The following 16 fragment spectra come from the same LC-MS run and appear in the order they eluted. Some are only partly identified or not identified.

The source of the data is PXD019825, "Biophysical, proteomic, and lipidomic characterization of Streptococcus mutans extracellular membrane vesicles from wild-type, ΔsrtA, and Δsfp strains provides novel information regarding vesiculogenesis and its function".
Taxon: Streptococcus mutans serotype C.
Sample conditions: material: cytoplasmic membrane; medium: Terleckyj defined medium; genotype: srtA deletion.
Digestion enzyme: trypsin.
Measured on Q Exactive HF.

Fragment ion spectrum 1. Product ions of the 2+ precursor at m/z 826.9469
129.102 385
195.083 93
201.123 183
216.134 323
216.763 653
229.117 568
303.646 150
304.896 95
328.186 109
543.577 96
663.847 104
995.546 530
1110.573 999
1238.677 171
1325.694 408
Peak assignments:
201.123  a2
216.134  int SK
229.117  b2
328.186  b3
995.546  y9
1110.573  y10
1238.677  y11
1325.694  y12
Proposed peptide: VEVSKDGLTYTATLR
Confidence: probable, 90%
Alternatives: none
PTMs: none | Formula: C72H121N19O25 | Calculated monoisotopic mass: 1651.8781 Da | Precursor mass error: +0.7 ppm | Protein match: Peptide ABC transporter substrate-binding protein (IGS65_006550, A0AAX1K1D8) | Position in protein: 89-103 | Observed mass: 1651.879 Da

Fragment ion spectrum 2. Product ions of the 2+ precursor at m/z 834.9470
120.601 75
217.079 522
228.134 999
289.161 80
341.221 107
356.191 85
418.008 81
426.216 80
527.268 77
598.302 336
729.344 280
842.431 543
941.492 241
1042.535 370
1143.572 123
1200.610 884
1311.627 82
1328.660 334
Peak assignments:
228.134  b2
289.161  y2
341.221  b3
356.191  int NLQ
426.216  y3
527.268  y4
598.302  y5
729.344  y6
842.431  y7
941.492  y8
1042.535  y9
1143.572  y10
1200.610  y11
1311.627  y12-17
1328.660  y12
Proposed peptide: INLQGTTVLMATHNR
Confidence: confident, 99%
Alternatives: none
PTMs: none | Formula: C70H121N23O22S | Calculated monoisotopic mass: 1667.8777 Da | Precursor mass error: +1.0 ppm | Protein match: Cell division ATP-binding protein FtsE (ftsE, A0AAX1K3Y1) | Position in protein: 185-199 | Observed mass: 1667.879 Da

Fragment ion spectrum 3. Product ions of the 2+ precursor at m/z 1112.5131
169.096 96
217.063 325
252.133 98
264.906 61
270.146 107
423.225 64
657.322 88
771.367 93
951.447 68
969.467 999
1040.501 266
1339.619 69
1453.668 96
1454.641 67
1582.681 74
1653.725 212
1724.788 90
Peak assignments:
169.096  int PA
252.133  int PAT-18
270.146  int PAT
423.225  y3
657.322  y5
771.367  b8
951.447  y8-18
969.467  y8
1040.501  y9
1339.619  y12
1453.668  b15
1653.725  y15
1724.788  y16
Proposed peptide: TEPATAAENNNAAPTNSFFEK
Confidence: probable, 90%
Alternatives: none
PTMs: none | Formula: C95H142N26O36 | Calculated monoisotopic mass: 2223.0080 Da | Precursor mass error: +1.6 ppm | Protein match: Glucan-binding protein A (gbpA, A0A060N4E7) | Position in protein: 146-166 | Observed mass: 2223.012 Da

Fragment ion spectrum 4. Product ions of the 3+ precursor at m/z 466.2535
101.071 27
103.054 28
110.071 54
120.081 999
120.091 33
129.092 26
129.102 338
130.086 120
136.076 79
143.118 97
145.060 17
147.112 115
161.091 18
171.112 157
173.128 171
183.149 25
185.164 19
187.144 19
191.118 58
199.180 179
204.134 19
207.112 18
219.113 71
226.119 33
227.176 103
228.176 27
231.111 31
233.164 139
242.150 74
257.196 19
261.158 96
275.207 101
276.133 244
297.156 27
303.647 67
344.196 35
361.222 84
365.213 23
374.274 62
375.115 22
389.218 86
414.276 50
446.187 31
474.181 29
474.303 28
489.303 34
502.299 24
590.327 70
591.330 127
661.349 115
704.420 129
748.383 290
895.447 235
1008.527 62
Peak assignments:
120.081  Imm-F
129.102  y1-18
130.086  y1-17
143.118  a2
145.060  int SG
147.112  y1
171.112  b2
191.118  int AF-28
219.113  int AF
233.164  int FL-28
242.150  b3
257.196  y2-18
261.158  int FL
275.207  y2
276.133  int GAF
361.222  a4
374.274  y3
375.115  int SGDD
389.218  b4
474.303  a5
489.303  y4
502.299  b5
661.349  y6
748.383  y7
895.447  y8
1008.527  y9
Proposed peptide: LGAFLFSGDDVKK
Confidence: confident, 99%
Alternatives: none
PTMs: none | Formula: C65H101N15O19 | Calculated monoisotopic mass: 1395.7398 Da | Precursor mass error: -0.8 ppm | Protein match: ATP-binding cassette domain-containing protein (IGS65_001485, A0AAX1K3F4) | Position in protein: 427-439 | Observed mass: 1395.739 Da

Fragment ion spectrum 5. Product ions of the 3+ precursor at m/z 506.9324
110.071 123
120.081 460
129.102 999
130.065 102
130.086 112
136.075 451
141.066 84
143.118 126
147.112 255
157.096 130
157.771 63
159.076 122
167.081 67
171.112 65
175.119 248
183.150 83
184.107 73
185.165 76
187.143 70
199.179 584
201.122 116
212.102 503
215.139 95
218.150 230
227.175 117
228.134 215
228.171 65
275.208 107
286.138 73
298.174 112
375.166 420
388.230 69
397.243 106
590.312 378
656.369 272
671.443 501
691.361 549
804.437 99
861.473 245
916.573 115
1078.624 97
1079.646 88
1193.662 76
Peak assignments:
129.102  y1-18
130.086  y1-17
147.112  y1
159.076  a2
201.122  y2-17
218.150  y2
228.134  int GVA
286.138  int DIG
590.312  y6
691.361  y7
804.437  y8
861.473  y9
Proposed peptide: ADIGVAMGITGTDVAK
Confidence: probable, 90%
Alternatives: none
PTMs: none | Formula: C64H111N17O23S | Calculated monoisotopic mass: 1517.7759 Da | Precursor mass error: -0.4 ppm | Protein match: Cation-transporting P-type ATPase (IGS65_000915, A0AAX1K2Q8) | Position in protein: 668-683 | Observed mass: 1517.775 Da

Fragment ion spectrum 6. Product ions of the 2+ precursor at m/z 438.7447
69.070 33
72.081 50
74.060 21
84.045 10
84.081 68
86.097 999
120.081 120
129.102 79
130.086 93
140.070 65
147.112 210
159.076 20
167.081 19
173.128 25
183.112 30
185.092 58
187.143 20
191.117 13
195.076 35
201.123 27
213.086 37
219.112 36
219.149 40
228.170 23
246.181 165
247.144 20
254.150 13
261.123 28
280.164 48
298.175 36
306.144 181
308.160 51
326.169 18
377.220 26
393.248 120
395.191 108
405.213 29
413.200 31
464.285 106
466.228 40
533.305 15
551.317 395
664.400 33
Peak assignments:
72.081  Imm-V
74.060  Imm-T
84.045  a1
84.081  Imm-K-17
86.097  Imm-L/I
120.081  Imm-F
129.102  y1-18
130.086  y1-17
147.112  y1
159.076  int SA
173.128  int IS-28
183.112  int IS-18
185.092  a2
191.117  int AF-28
195.076  b2-18
201.123  int IS
213.086  b2
219.112  int AF
219.149  int FV-28
228.170  y2-18
246.181  y2
247.144  int FV
298.175  a3
306.144  int SAF
308.160  b3-18
326.169  b3
393.248  y3
395.191  b4-18
405.213  int SAFV
413.200  b4
464.285  y4
466.228  b5-18
533.305  y5-18
551.317  y5
664.400  y6
Proposed peptide: [Gln->pyro-Glu]-QTISAFVK
Confidence: confident, 99%
Alternatives: none
PTMs: cyclisation to pyroglutamate on the N-terminus | Formula: C41H65N9O12 | Calculated monoisotopic mass: 875.4753 Da | Precursor mass error: -0.5 ppm | Observed mass: 875.475 Da

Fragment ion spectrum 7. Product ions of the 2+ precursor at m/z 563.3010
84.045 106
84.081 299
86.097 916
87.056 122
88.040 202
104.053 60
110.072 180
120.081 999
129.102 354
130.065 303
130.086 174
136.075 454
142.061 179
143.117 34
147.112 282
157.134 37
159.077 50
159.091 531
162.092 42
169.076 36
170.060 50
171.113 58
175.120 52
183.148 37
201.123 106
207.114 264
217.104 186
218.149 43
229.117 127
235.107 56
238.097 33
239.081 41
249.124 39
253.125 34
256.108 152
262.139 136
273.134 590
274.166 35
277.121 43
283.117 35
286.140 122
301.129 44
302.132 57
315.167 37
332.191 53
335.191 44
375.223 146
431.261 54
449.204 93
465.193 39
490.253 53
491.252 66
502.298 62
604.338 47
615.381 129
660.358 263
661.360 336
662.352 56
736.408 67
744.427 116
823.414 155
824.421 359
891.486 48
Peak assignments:
84.045  Imm-E-18
84.081  Imm-K-17
86.097  Imm-L/I
87.056  Imm-N
120.081  Imm-F
129.102  y1-18
130.086  y1-17
147.112  y1
201.123  y2-17
207.114  a2
218.149  y2
235.107  b2
315.167  y3-17
332.191  y3
431.261  y4
502.298  y5
615.381  y6
744.427  y7
891.486  y8
Proposed peptide: FSFELAVNAK
Confidence: confident, 99%
Alternatives: none
PTMs: none | Formula: C53H80N12O15 | Calculated monoisotopic mass: 1124.5866 Da | Precursor mass error: +0.7 ppm | Protein match: Polyketide cyclase (IGS65_005685, A0AAX1K058) | Position in protein: 3-12 | Observed mass: 1124.587 Da

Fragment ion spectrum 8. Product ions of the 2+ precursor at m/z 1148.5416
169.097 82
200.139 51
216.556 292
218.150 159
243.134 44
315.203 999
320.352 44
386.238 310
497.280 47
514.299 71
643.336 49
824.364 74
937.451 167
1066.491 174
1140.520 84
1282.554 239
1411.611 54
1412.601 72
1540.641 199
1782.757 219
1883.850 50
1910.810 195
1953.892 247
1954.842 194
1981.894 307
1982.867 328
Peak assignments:
169.097  int AP
200.139  y2-18
218.150  y2
243.134  int IE
315.203  y3
386.238  y4
497.280  y5-17
514.299  y5
643.336  y6
824.364  b7
937.451  b8
1066.491  b9
1282.554  b11
1411.611  b12
1540.641  b13
1782.757  b15
1910.810  b16
1981.894  b17
Proposed peptide: RDGSFFNIETDEELEQAPAK
Confidence: confident, 99%
Alternatives: none
PTMs: none | Formula: C99H150N26O37 | Calculated monoisotopic mass: 2295.0655 Da | Precursor mass error: +1.4 ppm | Protein match: Leucine--tRNA ligase (leuS, Q8DS85) | Position in protein: 591-610 | Observed mass: 2295.069 Da

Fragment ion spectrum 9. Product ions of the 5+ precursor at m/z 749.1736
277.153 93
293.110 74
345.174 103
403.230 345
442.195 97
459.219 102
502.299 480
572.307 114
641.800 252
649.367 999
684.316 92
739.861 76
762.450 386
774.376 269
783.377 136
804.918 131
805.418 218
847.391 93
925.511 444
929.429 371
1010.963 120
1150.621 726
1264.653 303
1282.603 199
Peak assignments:
277.153  int YI
293.110  int YE
345.174  int SEK
403.230  y3
459.219  int SEKN
502.299  y4
641.800  b13^2+
649.367  y5
739.861  b15^2+
762.450  y6
774.376  b16-18^2+
783.377  b16^2+
804.918  y13^2+
805.418  y13^2+ M+1
925.511  y7
929.429  b18^2+
1010.963  b19^2+
1150.621  y9
1264.653  y10
1282.603  b13
Proposed peptide: AVNEGDKVSTHGSPVSYEYISEKNPQYLFVLDR
Confidence: probable, 90%
Alternatives: none
PTMs: none | Formula: C167H253N43O55 | Calculated monoisotopic mass: 3740.8322 Da | Precursor mass error: -0.2 ppm | Protein match: Siderophore ABC transporter substrate-binding protein (IGS65_003235, A0AAX1K482) | Position in protein: 244-276 | Observed mass: 3740.832 Da

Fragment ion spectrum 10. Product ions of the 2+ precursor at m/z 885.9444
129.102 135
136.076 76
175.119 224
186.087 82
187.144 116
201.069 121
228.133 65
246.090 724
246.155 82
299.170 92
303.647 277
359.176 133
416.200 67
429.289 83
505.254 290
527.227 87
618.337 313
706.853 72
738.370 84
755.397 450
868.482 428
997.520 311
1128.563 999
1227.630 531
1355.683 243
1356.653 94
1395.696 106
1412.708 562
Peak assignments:
175.119  y1
186.087  int GQ
228.133  int NI
246.090  b2
246.155  y2
299.170  int IGQ
359.176  b3
416.200  b4
505.254  y5
527.227  b5-17
618.337  y6
706.853  y13^2+
738.370  y7-17
755.397  y7
868.482  y8
997.520  y9
1128.563  y10
1227.630  y11
1355.683  y12
1395.696  y13-17
1412.708  y13
Proposed peptide: MNIGQVMELHLGMAAR
Confidence: confident, 99%
Alternatives: none
PTMs: none | Formula: C74H127N23O21S3 | Calculated monoisotopic mass: 1769.8739 Da | Precursor mass error: +0.2 ppm | Protein match: DNA-directed RNA polymerase subunit beta (rpoB, Q8DS46) | Position in protein: 962-977 | Observed mass: 1769.874 Da

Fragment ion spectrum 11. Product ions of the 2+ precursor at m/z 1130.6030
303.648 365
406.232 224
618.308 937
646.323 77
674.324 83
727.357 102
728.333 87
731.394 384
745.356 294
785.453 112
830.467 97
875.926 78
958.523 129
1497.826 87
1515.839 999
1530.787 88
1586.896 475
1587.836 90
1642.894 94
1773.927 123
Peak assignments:
406.232  y4
618.308  y6
674.324  b6
727.357  b7-18
728.333  b7-17
731.394  y7
745.356  b7
830.467  y8
958.523  y9
1497.826  y14-18
1515.839  y14
1586.896  y15
1642.894  b15
Proposed peptide: GKNSTWAPSFLIQVLPDGTTK
Confidence: probable, 90%
Alternatives: none
PTMs: none | Formula: C103H162N26O31 | Calculated monoisotopic mass: 2259.1899 Da | Precursor mass error: +0.7 ppm | Protein match: Levansucrase (ftf, P11701) | Position in protein: 605-625 | Observed mass: 2259.191 Da

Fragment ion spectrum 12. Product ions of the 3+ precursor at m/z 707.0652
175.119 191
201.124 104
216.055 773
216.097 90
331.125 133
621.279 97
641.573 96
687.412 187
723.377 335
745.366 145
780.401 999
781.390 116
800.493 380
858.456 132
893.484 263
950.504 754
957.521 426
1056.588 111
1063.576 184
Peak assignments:
175.119  y1
723.377  y7
745.366  b7
780.401  y8
858.456  b8
893.484  y9
950.504  y10
957.521  b9
1056.588  b10
1063.576  y11
Proposed peptide: IKSDSDVLVVIGIGGSYLGAR
Confidence: probable, 90%
Alternatives: none
PTMs: none | Formula: C94H159N25O30 | Calculated monoisotopic mass: 2118.1685 Da | Precursor mass error: +2.5 ppm | Protein match: Glucose-6-phosphate isomerase (pgi, A0A4P9D6M8) | Position in protein: 70-90 | Observed mass: 2118.174 Da

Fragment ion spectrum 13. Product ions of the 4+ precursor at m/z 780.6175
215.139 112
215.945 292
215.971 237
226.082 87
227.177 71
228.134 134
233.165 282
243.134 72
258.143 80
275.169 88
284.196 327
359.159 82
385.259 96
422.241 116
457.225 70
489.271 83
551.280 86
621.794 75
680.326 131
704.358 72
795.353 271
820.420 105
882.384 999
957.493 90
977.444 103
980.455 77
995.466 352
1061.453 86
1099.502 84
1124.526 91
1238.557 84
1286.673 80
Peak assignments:
215.139  int EL-28
227.177  int II
228.134  int LN
243.134  int EL
258.143  y2-17
275.169  y2
284.196  b3
359.159  int TGAE
422.241  y3
551.280  y4
680.326  y5
795.353  y6
882.384  y7
977.444  y8-18
995.466  y8
1124.526  y9
1238.557  y10
Proposed peptide: LGIIDDDGIDHVFTGAELNELSDEEFQK
Confidence: probable, 90%
Alternatives: none
PTMs: none | Formula: C136H207N33O51 | Calculated monoisotopic mass: 3118.4619 Da | Precursor mass error: -6.7 ppm | Protein match: P-type Ca(2+) transporter (IGS65_004415, A0AAX1K4V7) | Position in protein: 561-588 | Observed mass: 3118.441 Da

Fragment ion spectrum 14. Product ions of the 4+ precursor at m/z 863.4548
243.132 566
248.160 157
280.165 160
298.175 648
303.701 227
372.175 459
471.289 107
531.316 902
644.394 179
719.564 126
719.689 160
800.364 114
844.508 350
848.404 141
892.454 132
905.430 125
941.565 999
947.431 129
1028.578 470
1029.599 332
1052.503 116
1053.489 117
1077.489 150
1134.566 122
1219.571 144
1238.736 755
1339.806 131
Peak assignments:
243.132  b2
248.160  y2
280.165  int PLS-18
298.175  int PLS
372.175  b3
471.289  y9^2+
531.316  y5
644.394  y6
800.364  b8
844.508  y8
941.565  y9
947.431  b9
1028.578  y10
1077.489  b10-17
1238.736  y12
1339.806  y13
Proposed peptide: IEEVGSANFFGITKDNEFITPLSPSILPSVTK
Confidence: probable, 90%
Alternatives: none
PTMs: none | Formula: C158H248N36O50 | Calculated monoisotopic mass: 3449.7970 Da | Precursor mass error: -2.0 ppm | Protein match: Branched-chain-amino-acid aminotransferase (IGS65_002285, A0AAX1K3V3) | Position in protein: 218-249 | Observed mass: 3449.790 Da

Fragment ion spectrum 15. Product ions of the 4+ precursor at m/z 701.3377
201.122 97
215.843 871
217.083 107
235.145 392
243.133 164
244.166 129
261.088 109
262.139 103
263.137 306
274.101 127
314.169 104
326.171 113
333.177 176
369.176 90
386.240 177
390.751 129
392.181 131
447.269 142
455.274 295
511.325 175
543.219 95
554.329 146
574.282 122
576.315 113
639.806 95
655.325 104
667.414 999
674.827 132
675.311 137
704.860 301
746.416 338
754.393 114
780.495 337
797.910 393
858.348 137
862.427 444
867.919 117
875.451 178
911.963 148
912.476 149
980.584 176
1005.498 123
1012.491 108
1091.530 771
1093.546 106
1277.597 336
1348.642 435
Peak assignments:
235.145  a2
263.137  b2
274.101  int DAS
326.171  int PLD
392.181  b3
447.269  y4
576.315  y5
674.827  y12^2+
746.416  y7
858.348  b7
867.919  y16^2+
875.451  y8
1091.530  y10
1277.597  y11
1348.642  y12
Proposed peptide: VYEMFMGPLDASIAWSEEGLEGSRK
Confidence: probable, 90%
Alternatives: none
PTMs: none | Formula: C124H188N30O40S2 | Calculated monoisotopic mass: 2801.3041 Da | Precursor mass error: +6.3 ppm | Protein match: Leucine--tRNA ligase (leuS, Q8DS85) | Position in protein: 635-659 | Observed mass: 2801.322 Da

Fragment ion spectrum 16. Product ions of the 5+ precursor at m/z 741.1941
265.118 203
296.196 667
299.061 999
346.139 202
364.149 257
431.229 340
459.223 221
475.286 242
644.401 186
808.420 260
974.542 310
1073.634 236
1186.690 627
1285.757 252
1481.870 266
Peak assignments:
265.118  a2
296.196  int PVV
346.139  b3-18
364.149  b3
459.223  b4-18
475.286  y4
974.542  y9
1073.634  y10
1186.690  y11
1285.757  y12
1481.870  y14
Proposed peptide: EYALVNLDQLNVFEDGAEVTPVVLVETGIVKAEK
Confidence: possible, 60%
Alternatives: none
Observed mass: 3700.934 Da